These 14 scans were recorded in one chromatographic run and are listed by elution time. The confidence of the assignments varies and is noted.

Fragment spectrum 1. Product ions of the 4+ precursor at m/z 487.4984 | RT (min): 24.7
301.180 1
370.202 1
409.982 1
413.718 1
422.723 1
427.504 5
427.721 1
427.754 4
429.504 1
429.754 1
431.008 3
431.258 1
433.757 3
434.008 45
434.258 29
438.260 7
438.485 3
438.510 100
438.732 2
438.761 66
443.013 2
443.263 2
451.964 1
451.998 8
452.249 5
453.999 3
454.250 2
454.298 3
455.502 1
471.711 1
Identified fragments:
mz,ion
301.180,y5(2+)
471.711,y8(2+) +SSS(ph)
422.723,y8-98(2+)
454.298,b3-98(2+)
Candidate: (tmtpro)-K(tmtpro)TS(ph)SSS(ph)RQAAR, probability 20% / (tmtpro)-K(tmtpro)TS(ph)S(ph)SSRQAAR, probability 15% / (tmtpro)-K(tmtpro)TS(ph)SS(ph)SRQAAR, probability 15%
Too few site-determining ions to place the modification firmly.

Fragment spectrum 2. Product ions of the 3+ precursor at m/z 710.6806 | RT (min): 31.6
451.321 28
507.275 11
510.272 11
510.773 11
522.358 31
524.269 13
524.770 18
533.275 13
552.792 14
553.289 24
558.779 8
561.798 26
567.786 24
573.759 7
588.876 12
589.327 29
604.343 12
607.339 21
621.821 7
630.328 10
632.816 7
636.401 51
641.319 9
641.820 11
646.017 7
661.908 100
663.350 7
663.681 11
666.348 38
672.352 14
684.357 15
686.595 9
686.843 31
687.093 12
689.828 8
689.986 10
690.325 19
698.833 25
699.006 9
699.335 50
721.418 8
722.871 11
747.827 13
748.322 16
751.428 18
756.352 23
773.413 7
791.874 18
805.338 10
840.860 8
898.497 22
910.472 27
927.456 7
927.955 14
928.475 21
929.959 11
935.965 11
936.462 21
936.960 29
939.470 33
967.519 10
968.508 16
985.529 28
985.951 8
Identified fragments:
mz,ion
451.321,y1 +K(tmtpro)
522.358,y2 +A
636.401,y3 +N
751.428,y4 +D
898.497,y5 +F
985.529,y6 +S
561.798,y7(2+) +H
630.328,y8(2+) +H
607.339,b3 +(tmtpro)-SNT
747.827,b10(2+)
967.519,y6-18
968.508,y6-17
552.792,y7-18(2+)
553.289,y7-17(2+)
589.327,b3-18
773.413,b5-98
910.472,b6-98
524.269,b7-98(2+)
567.786,b8-98(2+)
641.319,b9-98(2+)
698.833,b10-98(2+)
641.820,b9-98(2+) M+1
748.322,b10(2+) M+1
Candidate: (tmtpro)-SNTPS(ph)HHSFDNAK(tmtpro), probability 65% / (tmtpro)-SNT(ph)PSHHSFDNAK(tmtpro), probability 15% / (tmtpro)-S(ph)NTPSHHSFDNAK(tmtpro), probability 10%
Too few site-determining ions to place the modification firmly.

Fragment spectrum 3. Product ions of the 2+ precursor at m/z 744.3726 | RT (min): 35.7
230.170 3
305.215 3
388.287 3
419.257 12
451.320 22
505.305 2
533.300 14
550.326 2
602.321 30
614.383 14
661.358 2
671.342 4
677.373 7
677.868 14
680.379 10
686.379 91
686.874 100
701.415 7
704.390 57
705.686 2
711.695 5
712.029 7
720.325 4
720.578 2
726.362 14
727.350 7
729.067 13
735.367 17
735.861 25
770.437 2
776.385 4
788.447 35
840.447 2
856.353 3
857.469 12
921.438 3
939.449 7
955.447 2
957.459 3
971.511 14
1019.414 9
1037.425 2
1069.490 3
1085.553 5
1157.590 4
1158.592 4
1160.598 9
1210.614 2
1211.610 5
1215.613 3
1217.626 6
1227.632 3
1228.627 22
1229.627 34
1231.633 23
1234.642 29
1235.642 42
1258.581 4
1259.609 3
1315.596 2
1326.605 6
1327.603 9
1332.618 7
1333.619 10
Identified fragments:
mz,ion
451.320,y1 +K(tmtpro)
614.383,y2 +Y
701.415,y3 +S
788.447,y4 +S
955.447,y5 +S(ph)
1069.490,y6 +N
419.257,b1 +(tmtpro)-N
533.300,b2 +N
1037.425,b6
770.437,y4-18
857.469,y5-98
971.511,y6-98
602.321,b3-98
776.385,b5-98
856.353,b5-18
939.449,b6-98
1019.414,b6-18
505.305,a2
735.367,precursor-18(2+)
735.861,precursor-17(2+)
305.215,whole tag
Candidate: (tmtpro)-NNS(ph)SSYK(tmtpro), probability 98%

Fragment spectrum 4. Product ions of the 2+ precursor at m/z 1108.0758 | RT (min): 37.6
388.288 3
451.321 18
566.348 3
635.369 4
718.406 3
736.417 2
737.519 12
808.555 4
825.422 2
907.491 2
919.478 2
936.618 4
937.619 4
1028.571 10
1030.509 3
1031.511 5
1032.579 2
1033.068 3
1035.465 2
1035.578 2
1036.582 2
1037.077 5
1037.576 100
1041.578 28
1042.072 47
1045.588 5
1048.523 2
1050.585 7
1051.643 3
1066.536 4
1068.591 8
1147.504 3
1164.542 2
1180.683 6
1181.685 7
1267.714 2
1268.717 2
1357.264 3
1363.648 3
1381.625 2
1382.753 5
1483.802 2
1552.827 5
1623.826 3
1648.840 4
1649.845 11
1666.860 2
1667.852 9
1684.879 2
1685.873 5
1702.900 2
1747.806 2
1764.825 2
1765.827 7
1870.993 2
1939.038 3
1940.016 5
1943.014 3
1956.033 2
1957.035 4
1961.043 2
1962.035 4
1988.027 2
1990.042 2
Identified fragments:
mz,ion
451.321,y1 +K(tmtpro)
566.348,y2 +D
1035.465,y6
737.519,b1 +(tmtpro)-K(tmtpro)
808.555,b2 +A
936.618,b3 +Q
1051.643,b4 +D
1180.683,b5 +E
1267.714,b6 +S
1764.825,b10
635.369,y3-98
736.417,y4-98
1066.536,y7-98
1666.860,b10-98
1747.806,b10-17
937.619,b3 M+1
1181.685,b5 M+1
1268.717,b6 M+1
Candidate: (tmtpro)-K(tmtpro)AQDESNTS(ph)DK(tmtpro), probability 85% / (tmtpro)-K(tmtpro)AQDESNT(ph)SDK(tmtpro), probability 10%
Too few site-determining ions to place the modification firmly.

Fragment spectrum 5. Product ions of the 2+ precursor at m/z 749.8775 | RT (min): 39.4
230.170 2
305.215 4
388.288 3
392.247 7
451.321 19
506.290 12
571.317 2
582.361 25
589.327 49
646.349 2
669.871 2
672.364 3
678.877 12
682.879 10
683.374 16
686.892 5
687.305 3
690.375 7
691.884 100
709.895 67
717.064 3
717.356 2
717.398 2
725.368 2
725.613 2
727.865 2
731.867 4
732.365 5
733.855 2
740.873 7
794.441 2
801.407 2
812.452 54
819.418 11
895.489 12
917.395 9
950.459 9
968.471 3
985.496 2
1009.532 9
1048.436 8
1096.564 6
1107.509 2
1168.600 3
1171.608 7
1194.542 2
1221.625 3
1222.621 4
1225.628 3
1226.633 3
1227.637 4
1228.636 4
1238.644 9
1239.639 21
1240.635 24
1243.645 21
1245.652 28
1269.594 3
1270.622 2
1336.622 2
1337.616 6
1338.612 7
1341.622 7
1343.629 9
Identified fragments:
mz,ion
451.321,y1 +K(tmtpro)
582.361,y2 +M
812.452,y4 +TE
1107.509,y6 +NT(ph)
392.247,b1 +(tmtpro)-S
506.290,b2 +N
687.305,b3 +T(ph)
917.395,b5 +TE
1048.436,b6 +M
794.441,y4-18
895.489,y5-98
1009.532,y6-98
589.327,b3-98
690.375,b4-98
819.418,b5-98
950.459,b6-98
740.873,precursor-18(2+)
305.215,whole tag
Candidate: (tmtpro)-SNT(ph)TEMK(tmtpro), probability 99%

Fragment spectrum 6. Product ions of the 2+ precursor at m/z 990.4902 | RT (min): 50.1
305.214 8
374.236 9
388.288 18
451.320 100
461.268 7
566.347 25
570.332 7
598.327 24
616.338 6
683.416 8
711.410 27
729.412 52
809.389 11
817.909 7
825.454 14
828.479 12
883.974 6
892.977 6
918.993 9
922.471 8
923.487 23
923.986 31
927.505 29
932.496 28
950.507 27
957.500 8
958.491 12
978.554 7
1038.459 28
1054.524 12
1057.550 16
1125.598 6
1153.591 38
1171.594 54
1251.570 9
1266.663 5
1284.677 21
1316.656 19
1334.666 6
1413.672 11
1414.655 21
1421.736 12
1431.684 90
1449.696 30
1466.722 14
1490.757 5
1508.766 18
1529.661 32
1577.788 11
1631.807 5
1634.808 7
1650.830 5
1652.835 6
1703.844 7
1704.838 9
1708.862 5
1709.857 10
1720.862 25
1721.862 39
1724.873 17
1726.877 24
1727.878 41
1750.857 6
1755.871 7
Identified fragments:
mz,ion
451.320,y1 +K(tmtpro)
566.347,y2 +D
729.412,y3 +Y
828.479,y4 +V
1057.550,y6 +DN
1171.594,y7 +N
1284.677,y8 +I
1421.736,y9 +H
1508.766,y10 +S
809.389,b4
1038.459,b6 +ND
1251.570,b8 +NV
1529.661,b10 +YD
1266.663,y8-18
1490.757,y10-18
461.268,b2-98
598.327,b3-98
711.410,b4-98
825.454,b5-98
1054.524,b7-98
1153.591,b8-98
1316.656,b9-98
1431.684,b10-98
305.214,whole tag
Candidate: (tmtpro)-S(ph)SHINDNVYDK(tmtpro), probability 65% / (tmtpro)-SS(ph)HINDNVYDK(tmtpro), probability 35%
Too few site-determining ions to place the modification firmly.

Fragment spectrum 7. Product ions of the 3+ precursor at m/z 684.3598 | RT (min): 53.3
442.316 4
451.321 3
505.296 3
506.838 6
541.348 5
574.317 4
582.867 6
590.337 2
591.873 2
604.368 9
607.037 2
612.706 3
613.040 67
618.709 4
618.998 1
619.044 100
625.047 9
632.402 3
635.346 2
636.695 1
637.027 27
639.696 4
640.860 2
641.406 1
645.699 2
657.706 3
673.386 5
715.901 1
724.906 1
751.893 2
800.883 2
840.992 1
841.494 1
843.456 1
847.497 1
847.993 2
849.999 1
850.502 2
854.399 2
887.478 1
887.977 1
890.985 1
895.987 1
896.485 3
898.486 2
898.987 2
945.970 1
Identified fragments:
mz,ion
451.321,y1 +K(tmtpro)
442.316,y2(2+) +K(tmtpro)
506.838,y3(2+) +E
590.337,y4(2+) +S(ph)
640.860,y5(2+) +T
505.296,b2 +(tmtpro)-AE
800.883,b8(2+)
541.348,y4-98(2+)
591.873,y5-98(2+)
641.406,y6-98(2+)
724.906,y7-98(2+)
574.317,b3-98
673.386,b4-98
854.399,b5-18
751.893,b8-98(2+)
Candidate: (tmtpro)-AES(ph)VTS(ph)EK(tmtpro)K(tmtpro), probability 90%

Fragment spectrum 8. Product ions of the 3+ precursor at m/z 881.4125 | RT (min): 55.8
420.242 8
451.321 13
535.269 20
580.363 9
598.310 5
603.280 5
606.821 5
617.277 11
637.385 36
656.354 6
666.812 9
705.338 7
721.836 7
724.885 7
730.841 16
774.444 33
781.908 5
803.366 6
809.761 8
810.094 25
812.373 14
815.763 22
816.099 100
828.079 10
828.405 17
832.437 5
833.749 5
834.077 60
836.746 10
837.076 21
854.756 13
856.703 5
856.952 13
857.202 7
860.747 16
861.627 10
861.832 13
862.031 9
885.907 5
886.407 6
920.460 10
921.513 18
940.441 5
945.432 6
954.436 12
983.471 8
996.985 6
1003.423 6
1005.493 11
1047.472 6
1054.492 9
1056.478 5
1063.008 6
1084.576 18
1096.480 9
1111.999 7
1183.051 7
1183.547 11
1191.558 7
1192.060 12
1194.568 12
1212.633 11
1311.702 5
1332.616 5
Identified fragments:
mz,ion
451.321,y1 +K(tmtpro)
580.363,y2 +E
637.385,y3 +G
774.444,y4 +H
921.513,y5 +F
1084.576,y6 +Y
1212.633,y7 +Q
606.821,y7(2+)
1311.702,y8 +V
656.354,y8(2+)
724.885,y9(2+) +H
781.908,y10(2+) +N
920.460,y12(2+) +NY
1054.492,y14(2+) +TS(ph)
1111.999,y15(2+) +D
420.242,b1 +(tmtpro)-D
535.269,b2 +D
1003.423,b13(2+)
598.310,y7-17(2+)
1005.493,y14-98(2+)
1063.008,y15-98(2+)
705.338,b4-98
1096.480,b7-98
617.277,b8-98(2+)
1332.616,b9-98
666.812,b9-98(2+)
730.841,b10-98(2+)
812.373,b11-98(2+)
885.907,b12-98(2+)
954.436,b13-98(2+)
1047.472,b15-98(2+)
886.407,b12-98(2+) M+1
Candidate: (tmtpro)-DDTS(ph)NYNHVQYFHGEK(tmtpro), probability 85% / (tmtpro)-DDT(ph)SNYNHVQYFHGEK(tmtpro), probability 10%
Too few site-determining ions to place the modification firmly.

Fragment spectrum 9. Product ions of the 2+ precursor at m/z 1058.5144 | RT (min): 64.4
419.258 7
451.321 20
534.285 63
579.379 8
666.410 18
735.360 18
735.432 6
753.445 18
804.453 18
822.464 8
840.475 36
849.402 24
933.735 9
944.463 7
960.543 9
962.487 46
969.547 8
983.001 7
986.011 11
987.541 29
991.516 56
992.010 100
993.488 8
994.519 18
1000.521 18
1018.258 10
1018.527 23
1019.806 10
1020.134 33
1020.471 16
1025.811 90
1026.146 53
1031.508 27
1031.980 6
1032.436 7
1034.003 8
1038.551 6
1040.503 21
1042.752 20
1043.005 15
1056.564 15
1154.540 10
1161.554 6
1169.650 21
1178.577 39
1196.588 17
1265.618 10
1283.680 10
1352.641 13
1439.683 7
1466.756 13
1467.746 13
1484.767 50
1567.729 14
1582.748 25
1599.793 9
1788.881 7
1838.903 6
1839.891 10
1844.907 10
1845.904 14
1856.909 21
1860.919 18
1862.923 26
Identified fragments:
mz,ion
451.321,y1 +K(tmtpro)
579.379,y2 +Q
666.410,y3 +S
753.445,y4 +S
840.475,y5 +S
987.541,y6 +F
1154.540,y7 +S(ph)
1582.748,y11
419.258,b1 +(tmtpro)-N
534.285,b2 +D
735.360,b4 +SN
849.402,b5 +N
962.487,b6 +L
735.432,y4-18
822.464,y5-18
1056.564,y7-98
1169.650,y8-98
1484.767,y11-98
1599.793,y12-98
1031.508,b7-98
1178.577,b8-98
1265.618,b9-98
1352.641,b10-98
1439.683,b11-98
1567.729,b12-98
Candidate: (tmtpro)-NDSNNLS(ph)FSSSQK(tmtpro), probability 95%

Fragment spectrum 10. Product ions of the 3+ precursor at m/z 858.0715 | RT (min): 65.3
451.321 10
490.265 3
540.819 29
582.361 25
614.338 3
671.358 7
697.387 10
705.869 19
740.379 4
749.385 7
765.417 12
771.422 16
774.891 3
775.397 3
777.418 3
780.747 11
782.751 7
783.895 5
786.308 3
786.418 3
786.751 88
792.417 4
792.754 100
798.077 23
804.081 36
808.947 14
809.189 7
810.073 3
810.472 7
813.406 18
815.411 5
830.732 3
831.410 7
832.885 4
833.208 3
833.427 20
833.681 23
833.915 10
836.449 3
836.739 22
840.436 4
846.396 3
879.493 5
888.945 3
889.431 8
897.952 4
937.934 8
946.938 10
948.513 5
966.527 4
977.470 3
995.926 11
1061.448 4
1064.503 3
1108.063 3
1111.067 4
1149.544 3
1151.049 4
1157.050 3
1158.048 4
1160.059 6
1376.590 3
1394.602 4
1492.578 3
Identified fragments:
mz,ion
451.321,y1 +K(tmtpro)
582.361,y2 +M
697.387,y3 +D
810.472,y4 +L
977.470,y5 +S(ph)
1064.503,y6 +S
1492.578,y9 +M(ox)NS(ph)
540.819,b4(2+)
614.338,b5(2+) +M(ox)
671.358,b6(2+) +N
995.926,b11(2+)
1061.448,b12(2+) +M
879.493,y5-98
966.527,y6-98
1394.602,y9-98
705.869,b7-98(2+)
749.385,b8-98(2+)
832.885,b9-98(2+)
889.431,b10-98(2+)
946.938,b11-98(2+)
836.739,precursor-64(3+)
Candidate: (tmtpro)-NK(tmtpro)NDM(ox)NS(ph)SS(ph)LDMK(tmtpro), probability 98%

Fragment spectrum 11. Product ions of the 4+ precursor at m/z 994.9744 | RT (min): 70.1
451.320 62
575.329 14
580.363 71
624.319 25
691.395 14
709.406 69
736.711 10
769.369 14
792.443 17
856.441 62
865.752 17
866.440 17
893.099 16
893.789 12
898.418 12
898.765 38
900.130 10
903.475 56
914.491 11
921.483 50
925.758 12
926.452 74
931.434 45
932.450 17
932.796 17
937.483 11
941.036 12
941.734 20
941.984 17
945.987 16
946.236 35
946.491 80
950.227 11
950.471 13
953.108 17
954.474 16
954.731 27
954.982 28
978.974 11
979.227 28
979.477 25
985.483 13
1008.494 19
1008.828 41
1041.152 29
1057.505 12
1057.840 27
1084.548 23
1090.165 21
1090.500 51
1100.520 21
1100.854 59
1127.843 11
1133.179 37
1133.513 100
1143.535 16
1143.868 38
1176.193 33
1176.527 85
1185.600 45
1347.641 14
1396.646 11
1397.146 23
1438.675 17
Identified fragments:
mz,ion
451.320,y1 +K(tmtpro)
580.363,y2 +E
709.406,y3 +E
856.441,y4 +M(ox)
985.483,y5 +E
1084.548,y6 +V
1185.600,y7 +T
624.319,b5(2+)
769.369,b11(3+)
898.418,b14(3+) +EEE
1396.646,b15(2+) +V
931.434,b15(3+)
1041.152,b18(3+) +TVE
1090.165,b19(3+) +M(ox)
1133.179,b20(3+) +E
1176.193,b21(3+) +E
691.395,y3-18
792.443,y4-64
921.483,y5-64
575.329,b5-98(2+)
979.477,b8-18(2+)
978.974,precursor-64(4+)
979.227,precursor-64(4+) M+1
1090.500,b19(3+) M+1
1133.513,b20(3+) M+1
1176.527,b21(3+) M+1
1397.146,b15(2+) M+1
Candidate: (tmtpro)-NK(tmtpro)NS(ph)DK(tmtpro)S(ph)ETNDEEEVTVEM(ox)EEK(tmtpro), probability 50% / (tmtpro)-NK(tmtpro)NS(ph)DK(tmtpro)SET(ph)NDEEEVTVEM(ox)EEK(tmtpro), probability 35%
Too few site-determining ions to place the modification firmly.

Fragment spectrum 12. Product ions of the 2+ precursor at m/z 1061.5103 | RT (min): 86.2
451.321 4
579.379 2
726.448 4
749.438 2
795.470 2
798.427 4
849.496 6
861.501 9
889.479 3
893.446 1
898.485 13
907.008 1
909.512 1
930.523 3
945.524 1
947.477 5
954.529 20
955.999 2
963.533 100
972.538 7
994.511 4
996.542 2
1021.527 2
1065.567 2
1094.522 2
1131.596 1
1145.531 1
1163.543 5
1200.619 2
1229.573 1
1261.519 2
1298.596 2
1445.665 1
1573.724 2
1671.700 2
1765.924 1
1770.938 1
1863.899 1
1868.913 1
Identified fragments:
mz,ion
451.321,y1 +K(tmtpro)
579.379,y2 +Q
726.448,y3 +F
893.446,y4 +S(ph)
1094.522,y6 +SN
1261.519,y7 +S(ph)
947.477,y10(2+) +SIK(tmtpro)
861.501,b5
1229.573,b8 +S(ph)SN
1671.700,b11 +S(ph)FQ
795.470,y4-98
909.512,y5-98
996.542,y6-98
1163.543,y7-98
798.427,y8-98(2+)
898.485,y10-98(2+)
955.999,y11-98(2+)
930.523,b6-98
1131.596,b8-98
1298.596,b9-98
1445.665,b10-98
1573.724,b11-98
Candidate: (ac)-ADSIK(tmtpro)S(ph)SNS(ph)FQK(tmtpro), probability 99%

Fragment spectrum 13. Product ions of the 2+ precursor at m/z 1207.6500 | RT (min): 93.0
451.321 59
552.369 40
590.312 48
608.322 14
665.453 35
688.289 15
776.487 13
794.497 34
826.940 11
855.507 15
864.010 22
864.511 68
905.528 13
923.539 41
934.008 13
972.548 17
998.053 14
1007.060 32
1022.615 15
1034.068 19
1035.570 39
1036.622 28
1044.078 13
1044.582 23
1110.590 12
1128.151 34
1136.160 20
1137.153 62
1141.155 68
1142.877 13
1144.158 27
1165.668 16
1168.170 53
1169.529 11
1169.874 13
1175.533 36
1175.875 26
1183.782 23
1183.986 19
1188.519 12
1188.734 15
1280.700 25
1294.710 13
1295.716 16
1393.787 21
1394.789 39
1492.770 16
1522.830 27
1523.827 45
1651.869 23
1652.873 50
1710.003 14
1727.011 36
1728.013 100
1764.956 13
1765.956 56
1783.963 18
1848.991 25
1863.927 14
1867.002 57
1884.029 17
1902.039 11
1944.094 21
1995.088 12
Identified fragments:
mz,ion
451.321,y1 +K(tmtpro)
552.369,y2 +T
665.453,y3 +L
794.497,y4 +E
923.539,y5 +E
1036.622,y6 +I
1165.668,y7 +E
1294.710,y8 +E
1727.011,y9 +K(tmtpro)
864.010,y9(2+)
688.289,b3 +(tmtpro)-S(ph)TD
776.487,y4-18
905.528,y5-18
590.312,b3-98
1022.615,b4-98
1280.700,b6-98
1393.787,b7-98
1522.830,b8-98
1651.869,b9-98
1764.956,b10-98
1295.716,y8 M+1
1523.827,b8-98 M+1
Candidate: (tmtpro)-S(ph)TDK(tmtpro)EEIEELTK(tmtpro), probability 65% / (tmtpro)-ST(ph)DK(tmtpro)EEIEELTK(tmtpro), probability 30%
Too few site-determining ions to place the modification firmly.

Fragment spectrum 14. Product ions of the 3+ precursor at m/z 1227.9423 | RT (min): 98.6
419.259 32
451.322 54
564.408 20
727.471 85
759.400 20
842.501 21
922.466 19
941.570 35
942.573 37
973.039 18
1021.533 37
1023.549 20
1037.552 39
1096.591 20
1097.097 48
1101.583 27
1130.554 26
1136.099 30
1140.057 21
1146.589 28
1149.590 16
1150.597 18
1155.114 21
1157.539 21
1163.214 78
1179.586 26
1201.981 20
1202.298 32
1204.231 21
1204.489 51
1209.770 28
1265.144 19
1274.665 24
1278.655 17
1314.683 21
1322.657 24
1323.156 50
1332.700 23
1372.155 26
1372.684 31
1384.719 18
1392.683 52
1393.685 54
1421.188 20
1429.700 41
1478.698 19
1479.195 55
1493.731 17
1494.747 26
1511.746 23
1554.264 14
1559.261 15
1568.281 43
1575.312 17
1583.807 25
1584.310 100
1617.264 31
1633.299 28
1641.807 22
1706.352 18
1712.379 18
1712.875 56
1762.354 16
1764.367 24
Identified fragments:
mz,ion
451.322,y1 +K(tmtpro)
564.408,y2 +L
727.471,y3 +Y
842.501,y4 +D
941.570,y5 +V
1314.683,y8 +EED
419.259,b1 +(tmtpro)-N
759.400,b4 +PNE
922.466,b5 +Y
1021.533,b6 +V
1149.590,b7 +Q
1392.683,b9 +QD
1493.731,b10 +T
1096.591,y13-98(2+)
1322.657,y16-17(2+)
942.573,y5 M+1
1097.097,y13-98(2+) M+1
1150.597,b7 M+1
1323.156,y16-17(2+) M+1
1393.685,b9 M+1
1494.747,b10 M+1
Candidate: (tmtpro)-NPNEYVQQDTFK(tmtpro)QS(ph)EEDVDYLK(tmtpro), probability 98%

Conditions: Taxon: Plasmodium falciparum 3D7. Experimental condition: strain: 3D7; material: schizonts; treatment: compound 2 for 2 h then washout for 15 min; extract: phosphopeptides (SMOAC TiO2 and Fe-NTA), high pH reversed-phase fraction; tmt mix: PKG-GFP control, pkg T695A and pkg T695E lines (rapamycin treated), 3 biological x 2 technical replicates; fraction: 4. Digestion: trypsin. Instrument = Orbitrap Eclipse; fragmentation = CID.